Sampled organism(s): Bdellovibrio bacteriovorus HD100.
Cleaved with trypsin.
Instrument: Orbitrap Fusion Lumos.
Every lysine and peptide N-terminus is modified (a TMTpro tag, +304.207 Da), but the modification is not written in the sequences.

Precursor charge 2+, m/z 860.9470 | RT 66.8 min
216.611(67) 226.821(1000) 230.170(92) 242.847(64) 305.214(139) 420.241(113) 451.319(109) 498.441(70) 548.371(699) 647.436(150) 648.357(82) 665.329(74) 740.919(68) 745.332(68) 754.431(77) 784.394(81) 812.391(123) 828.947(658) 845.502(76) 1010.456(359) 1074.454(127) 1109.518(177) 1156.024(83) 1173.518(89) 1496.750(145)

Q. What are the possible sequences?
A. DNMFM(ox)DVPK
Reliability: 99%

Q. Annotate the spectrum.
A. 305.214 -> tag ion; 420.241 -> b1; 451.319 -> y1; 548.371 -> y2; 647.436 -> y3; 665.329 -> b3; 784.394 -> a4; 812.391 -> b4; 828.947 -> precursor-CH4SO++; 845.502 -> y5-CH4SO; 1010.456 -> b6-CH4SO; 1074.454 -> b6; 1109.518 -> b7-CH4SO; 1173.518 -> b7

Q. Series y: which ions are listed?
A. y1, y2 and y3.